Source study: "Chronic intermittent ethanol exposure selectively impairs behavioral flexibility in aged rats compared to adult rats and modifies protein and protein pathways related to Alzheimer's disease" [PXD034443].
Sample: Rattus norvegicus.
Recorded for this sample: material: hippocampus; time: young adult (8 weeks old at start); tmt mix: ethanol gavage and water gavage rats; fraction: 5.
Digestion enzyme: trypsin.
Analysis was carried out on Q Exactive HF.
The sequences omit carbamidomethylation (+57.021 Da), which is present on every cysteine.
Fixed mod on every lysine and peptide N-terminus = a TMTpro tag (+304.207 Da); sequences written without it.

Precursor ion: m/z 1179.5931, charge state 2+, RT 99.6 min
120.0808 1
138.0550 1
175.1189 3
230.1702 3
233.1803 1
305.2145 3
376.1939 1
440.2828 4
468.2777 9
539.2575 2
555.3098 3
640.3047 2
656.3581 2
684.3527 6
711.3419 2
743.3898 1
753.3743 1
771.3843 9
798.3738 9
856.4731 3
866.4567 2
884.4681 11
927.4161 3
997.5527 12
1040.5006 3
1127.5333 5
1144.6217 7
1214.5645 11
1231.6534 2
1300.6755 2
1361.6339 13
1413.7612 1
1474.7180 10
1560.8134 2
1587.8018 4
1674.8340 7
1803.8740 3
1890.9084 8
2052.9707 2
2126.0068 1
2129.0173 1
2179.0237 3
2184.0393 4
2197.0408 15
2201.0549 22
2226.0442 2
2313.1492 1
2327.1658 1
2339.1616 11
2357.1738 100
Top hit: YSESLLFSSLESATYSNR (prob. 99%)
Elemental formula: C98[13C]7H161N23[15N]2O36
Theoretical neutral mass: 2357.1712 Da
Precursor mass error: +0.2 ppm
Share of listed intensity explained: 50%
Bond coverage: 16 of 17
Protein match: Mitochondrial import receptor subunit TOM34 (Tomm34, Q3KRD5)
Taxon: Rattus norvegicus
Precursor neutral mass: 2357.172 Da
Order taken from the database: S16-N17
Annotated peaks: 120.0808 [imm. F]; 175.1189 [y1]; 305.2145 [tag ion]; 376.1939 [y3]; 440.2828 [a1]; 468.2777 [b1]; 539.2575 [y4]; 555.3098 [b2]; 640.3047 [y5]; 656.3581 [a3]; 684.3527 [b3]; 711.3419 [y6]; 743.3898 [a4]; 753.3743 [b4-H2O]; 771.3843 [b4]; 798.3738 [y7]; 856.4731 [a5]; 866.4567 [b5-H2O]; 884.4681 [b5]; 927.4161 [y8]; 997.5527 [b6]; 1040.5006 [y9]; 1127.5333 [y10]; 1144.6217 [b7]; 1214.5645 [y11]; 1231.6534 [b8]; 1300.6755 [b9-H2O]; 1361.6339 [y12]; 1413.7612 [b10-H2O]; 1474.7180 [y13]; 1560.8134 [b11]; 1587.8018 [y14]; 1674.8340 [y15]; 1803.8740 [y16]; 1890.9084 [y17]